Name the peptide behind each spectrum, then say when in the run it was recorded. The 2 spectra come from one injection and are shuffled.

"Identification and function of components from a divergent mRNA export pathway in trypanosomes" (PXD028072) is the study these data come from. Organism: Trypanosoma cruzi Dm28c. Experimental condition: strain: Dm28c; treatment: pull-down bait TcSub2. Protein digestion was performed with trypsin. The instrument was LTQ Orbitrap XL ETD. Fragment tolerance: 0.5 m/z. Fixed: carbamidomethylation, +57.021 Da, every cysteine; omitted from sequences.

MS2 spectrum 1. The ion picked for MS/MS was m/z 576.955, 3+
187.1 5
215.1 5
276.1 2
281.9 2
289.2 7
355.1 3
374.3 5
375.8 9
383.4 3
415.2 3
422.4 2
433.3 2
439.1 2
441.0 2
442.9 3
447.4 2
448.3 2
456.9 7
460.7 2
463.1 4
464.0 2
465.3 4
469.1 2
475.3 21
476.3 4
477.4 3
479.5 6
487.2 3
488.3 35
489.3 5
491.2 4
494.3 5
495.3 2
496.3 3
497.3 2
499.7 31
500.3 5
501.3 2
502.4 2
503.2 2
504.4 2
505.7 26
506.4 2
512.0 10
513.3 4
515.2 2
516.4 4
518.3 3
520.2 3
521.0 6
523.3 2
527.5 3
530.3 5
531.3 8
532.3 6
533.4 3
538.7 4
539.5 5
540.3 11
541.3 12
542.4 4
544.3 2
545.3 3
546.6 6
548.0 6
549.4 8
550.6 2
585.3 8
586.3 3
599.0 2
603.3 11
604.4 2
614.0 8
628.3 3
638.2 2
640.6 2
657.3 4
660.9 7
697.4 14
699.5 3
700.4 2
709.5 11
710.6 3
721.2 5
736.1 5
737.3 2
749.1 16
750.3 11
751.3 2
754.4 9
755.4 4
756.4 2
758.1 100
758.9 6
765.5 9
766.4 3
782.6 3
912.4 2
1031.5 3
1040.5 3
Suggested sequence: DVPPPFTPQFQWGGR
Est. probability: 99%
Ion assignments: 187.1 [a2]; 215.1 [b2]; 289.2 [y3]; 375.8 [y6 2+]; 475.3 [y4]; 476.3 [y4 13C]; 488.3 [y8 2+]; 585.3 [y5-H2O]; 603.3 [y5]; 604.4 [y5 13C]; 709.5 [y12 2+]; 749.1 [y13-H2O 2+]; 754.4 [b7]; 755.4 [b7 13C]; 758.1 [y13 2+]
Recorded at 64.7 min

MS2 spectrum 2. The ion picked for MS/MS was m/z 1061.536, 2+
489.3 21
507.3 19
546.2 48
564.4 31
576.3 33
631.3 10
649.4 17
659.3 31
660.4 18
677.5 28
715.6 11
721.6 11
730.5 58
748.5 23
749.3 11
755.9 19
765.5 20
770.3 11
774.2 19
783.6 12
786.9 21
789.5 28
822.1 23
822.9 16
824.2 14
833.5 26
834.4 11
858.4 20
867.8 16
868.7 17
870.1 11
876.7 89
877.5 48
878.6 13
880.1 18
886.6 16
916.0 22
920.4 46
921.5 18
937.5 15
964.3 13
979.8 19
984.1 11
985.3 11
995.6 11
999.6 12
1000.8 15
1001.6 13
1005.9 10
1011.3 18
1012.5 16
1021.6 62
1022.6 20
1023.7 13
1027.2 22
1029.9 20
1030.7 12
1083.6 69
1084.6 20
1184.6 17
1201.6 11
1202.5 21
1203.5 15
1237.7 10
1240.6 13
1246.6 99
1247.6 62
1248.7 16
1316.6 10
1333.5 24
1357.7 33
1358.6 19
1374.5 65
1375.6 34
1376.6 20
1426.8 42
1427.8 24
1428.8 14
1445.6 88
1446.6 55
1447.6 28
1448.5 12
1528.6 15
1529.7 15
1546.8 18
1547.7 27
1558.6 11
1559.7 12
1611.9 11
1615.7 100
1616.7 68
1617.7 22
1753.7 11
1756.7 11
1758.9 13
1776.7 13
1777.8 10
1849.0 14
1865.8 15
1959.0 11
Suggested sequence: [Acetyl]-LTLHGLAQYYMNVTEAQK
Est. probability: 90%
Ion assignments: 489.3 [b4-H2O]; 507.3 [b4]; 546.2 [b5-H2O]; 564.4 [b5]; 576.3 [y5]; 649.4 [a6]; 659.3 [b6-H2O]; 677.5 [b6]; 730.5 [b7-H2O]; 748.5 [b7]; 749.3 [b7 13C]; 789.5 [y7]; 858.4 [b8-H2O]; 876.7 [b8 or y15 2+]; 920.4 [y8]; 921.5 [y8 13C]; 984.1 [y17 2+]; 1021.6 [b9-H2O]; 1022.6 [b9-H2O 13C]; 1083.6 [y9]; 1084.6 [y9 13C]; 1184.6 [b10-H2O]; 1202.5 [b10]; 1203.5 [b10 13C]; 1246.6 [y10]; 1247.6 [y10 13C]; 1316.6 [b11-NH3]; 1357.7 [y11-NH3]; 1358.6 [y11-NH3 13C]; 1374.5 [y11]; 1375.6 [y11 13C]; 1445.6 [y12]; 1446.6 [y12 13C]; 1546.8 [b13]; 1615.7 [y14]; 1616.7 [y14 13C]; 1758.9 [b15-H2O]; 1959.0 [b17-NH3]
Recorded at 65.1 min